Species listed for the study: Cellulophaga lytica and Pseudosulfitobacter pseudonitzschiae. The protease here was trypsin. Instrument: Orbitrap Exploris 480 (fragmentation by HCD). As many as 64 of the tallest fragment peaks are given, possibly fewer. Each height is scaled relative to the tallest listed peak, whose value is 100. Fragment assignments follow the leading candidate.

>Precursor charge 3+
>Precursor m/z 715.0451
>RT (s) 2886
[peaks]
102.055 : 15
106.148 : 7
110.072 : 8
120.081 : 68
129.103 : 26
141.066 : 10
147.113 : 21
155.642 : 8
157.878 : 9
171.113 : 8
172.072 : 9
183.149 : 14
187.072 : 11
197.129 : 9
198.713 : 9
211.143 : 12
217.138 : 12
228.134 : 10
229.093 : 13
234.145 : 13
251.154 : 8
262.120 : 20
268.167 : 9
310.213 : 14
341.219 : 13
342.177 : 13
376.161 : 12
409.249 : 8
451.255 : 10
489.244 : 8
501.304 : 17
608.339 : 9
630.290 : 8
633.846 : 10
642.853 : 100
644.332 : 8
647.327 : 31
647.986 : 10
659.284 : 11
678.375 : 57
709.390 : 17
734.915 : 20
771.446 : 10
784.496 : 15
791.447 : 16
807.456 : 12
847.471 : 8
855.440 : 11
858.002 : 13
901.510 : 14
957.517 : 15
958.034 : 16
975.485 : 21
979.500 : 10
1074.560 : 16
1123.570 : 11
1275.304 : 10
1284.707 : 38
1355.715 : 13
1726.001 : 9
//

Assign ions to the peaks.
y1+ = 147.11, y2+ = 234.15, y5+ = 608.34, y6+ = 709.39, y8+ = 975.49, y9+ = 1074.56, y11+ = 1284.71, y11++ = 642.85, y12+ = 1355.72, y12++ = 678.38, y13++ = 734.92, y14++ = 791.45, b2+ = 187.07, y1-H2O+ = 129.10, y11-H2O++ = 633.85, int(PL-CO) = 183.15, int(PL) = 211.14, int(NL) = 228.13, int(NN) = 229.09, int(FN) = 262.12, int(PLV) = 310.21, int(NLL) = 341.22, int(NNL) = 342.18, int(FNN) = 376.16, int(FNNL) = 489.24, imm E = 102.06, imm H = 110.07, imm F = 120.08

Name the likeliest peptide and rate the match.
ADFNNLLAPLVEHTINFSK (confidence 0.99)

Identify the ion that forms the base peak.
The peak at m/z 642.853 is the ion y11++, which here means the last 11 residues (PLVEHTINFSK), charge 2+.

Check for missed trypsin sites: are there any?
The peptide contains none.

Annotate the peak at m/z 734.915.
m/z: 734.915 | Ion: y13++ | Description: the last 13 residues (LAPLVEHTINFSK), charge 2+

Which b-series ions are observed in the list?
b2.